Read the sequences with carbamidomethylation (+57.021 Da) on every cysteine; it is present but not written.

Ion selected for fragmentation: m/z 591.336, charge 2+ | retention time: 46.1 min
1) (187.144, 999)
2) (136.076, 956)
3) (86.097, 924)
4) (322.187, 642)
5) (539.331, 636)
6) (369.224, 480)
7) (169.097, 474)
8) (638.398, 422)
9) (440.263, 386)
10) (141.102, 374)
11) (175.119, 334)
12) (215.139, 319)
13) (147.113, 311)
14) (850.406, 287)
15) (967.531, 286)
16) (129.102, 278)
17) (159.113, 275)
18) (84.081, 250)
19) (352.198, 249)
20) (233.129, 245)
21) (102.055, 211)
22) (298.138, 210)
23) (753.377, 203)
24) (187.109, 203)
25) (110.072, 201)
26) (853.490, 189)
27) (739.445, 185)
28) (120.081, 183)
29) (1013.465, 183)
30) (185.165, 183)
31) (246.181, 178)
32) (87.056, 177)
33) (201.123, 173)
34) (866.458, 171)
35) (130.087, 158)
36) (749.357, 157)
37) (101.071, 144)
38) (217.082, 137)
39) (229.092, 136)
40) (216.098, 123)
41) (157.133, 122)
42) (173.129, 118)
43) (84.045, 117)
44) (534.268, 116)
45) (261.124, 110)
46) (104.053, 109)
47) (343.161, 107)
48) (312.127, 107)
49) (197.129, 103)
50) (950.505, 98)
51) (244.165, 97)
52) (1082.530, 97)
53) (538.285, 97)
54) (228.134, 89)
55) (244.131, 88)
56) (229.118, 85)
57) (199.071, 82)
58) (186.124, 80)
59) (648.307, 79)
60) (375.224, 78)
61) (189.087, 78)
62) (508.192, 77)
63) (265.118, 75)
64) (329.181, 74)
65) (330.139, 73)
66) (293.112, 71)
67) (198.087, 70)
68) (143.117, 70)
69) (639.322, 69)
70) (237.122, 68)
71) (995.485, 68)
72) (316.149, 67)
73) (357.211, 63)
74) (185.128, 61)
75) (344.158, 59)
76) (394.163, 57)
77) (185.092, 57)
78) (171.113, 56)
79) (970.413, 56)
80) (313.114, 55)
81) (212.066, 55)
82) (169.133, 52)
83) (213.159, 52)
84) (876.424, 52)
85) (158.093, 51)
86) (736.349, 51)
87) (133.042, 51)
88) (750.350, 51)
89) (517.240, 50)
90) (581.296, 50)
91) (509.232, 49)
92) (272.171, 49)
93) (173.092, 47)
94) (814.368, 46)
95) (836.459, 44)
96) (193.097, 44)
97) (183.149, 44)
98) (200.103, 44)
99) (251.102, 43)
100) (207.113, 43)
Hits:
- TLNNTVVAPPR | 99%
Elemental formula: C51H88N16O16
Monoisotopic mass: 1180.6564 Da
Residues the ladder does not order: T1-L2
Matched peaks: 86.097 (imm. L/I); 87.056 (imm. N); 158.093 (y1-NH3); 175.119 (y1); 187.144 (a2); 197.129 (b2-H2O); 215.139 (b2); 272.171 (y2); 312.127 (internal NNT-H2O); 329.181 (b3); 330.139 (internal NNT); 352.198 (y3-NH3); 369.224 (y3); 440.263 (y4); 539.331 (y5); 638.398 (y6); 739.445 (y7); 836.459 (y8-NH3); 853.490 (y8); 950.505 (y9-NH3); 967.531 (y9)

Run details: Sample conditions: organism: human gut metagenome; material: feces. Proteins were cut into peptides with trypsin. Tandem mass spectra were obtained on Q Exactive HF.